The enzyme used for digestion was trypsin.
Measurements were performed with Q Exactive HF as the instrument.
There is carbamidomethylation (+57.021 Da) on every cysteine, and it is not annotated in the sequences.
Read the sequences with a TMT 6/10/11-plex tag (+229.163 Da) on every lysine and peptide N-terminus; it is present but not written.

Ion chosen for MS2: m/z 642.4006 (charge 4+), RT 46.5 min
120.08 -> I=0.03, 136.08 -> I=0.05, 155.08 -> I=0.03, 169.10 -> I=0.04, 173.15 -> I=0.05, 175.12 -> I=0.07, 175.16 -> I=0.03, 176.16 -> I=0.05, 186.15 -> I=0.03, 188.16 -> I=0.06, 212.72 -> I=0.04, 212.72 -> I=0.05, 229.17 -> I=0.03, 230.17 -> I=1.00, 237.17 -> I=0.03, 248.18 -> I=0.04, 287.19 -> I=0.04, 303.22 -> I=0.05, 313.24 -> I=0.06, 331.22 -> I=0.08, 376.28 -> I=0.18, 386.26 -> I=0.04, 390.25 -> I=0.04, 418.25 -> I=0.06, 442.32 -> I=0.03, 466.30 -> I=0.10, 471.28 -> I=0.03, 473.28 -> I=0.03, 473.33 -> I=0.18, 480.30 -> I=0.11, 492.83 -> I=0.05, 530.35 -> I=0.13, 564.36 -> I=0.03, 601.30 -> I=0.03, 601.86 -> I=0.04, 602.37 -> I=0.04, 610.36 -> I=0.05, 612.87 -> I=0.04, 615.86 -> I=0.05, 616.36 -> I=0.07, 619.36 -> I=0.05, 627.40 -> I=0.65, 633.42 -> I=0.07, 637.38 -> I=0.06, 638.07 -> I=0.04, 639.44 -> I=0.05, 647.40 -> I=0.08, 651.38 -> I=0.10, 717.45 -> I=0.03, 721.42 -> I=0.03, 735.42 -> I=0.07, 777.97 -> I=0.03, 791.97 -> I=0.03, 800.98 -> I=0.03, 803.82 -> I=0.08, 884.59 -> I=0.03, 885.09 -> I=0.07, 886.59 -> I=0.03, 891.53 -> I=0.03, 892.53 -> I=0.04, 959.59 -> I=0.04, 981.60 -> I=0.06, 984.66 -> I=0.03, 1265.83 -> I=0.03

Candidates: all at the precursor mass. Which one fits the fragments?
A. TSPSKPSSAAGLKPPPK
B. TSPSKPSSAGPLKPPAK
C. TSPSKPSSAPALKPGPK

TSPSKPSSAPALKPGPK, choice C.

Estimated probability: 99%
What each peak is:
| m/z | ion |
|---|---|
| 155.08 | internal-PG |
| 169.10 | internal-AP |
| 230.17 | whole tag |
| 237.17 | y2^2+ |
| 303.22 | a1 |
| 331.22 | b1 |
| 376.28 | y1 |
| 390.25 | a2 |
| 418.25 | b2 |
| 473.33 | y2 |
| 480.30 | b5^2+ |
| 492.83 | y5^2+ |
| 530.35 | y3 |
| 615.86 | b8^2+ |
| 616.36 | b8^2+ 13C |
| 627.40 | y4 |
| 633.42 | y8^2+ |
| 639.44 | internal-PALK |
| 647.40 | b13^3+ |
| 651.38 | b9^2+ |
| 735.42 | b11^2+ |
| 791.97 | b12^2+ |
| 959.59 | b5 |
| 984.66 | y5 |
| 1265.83 | y8 |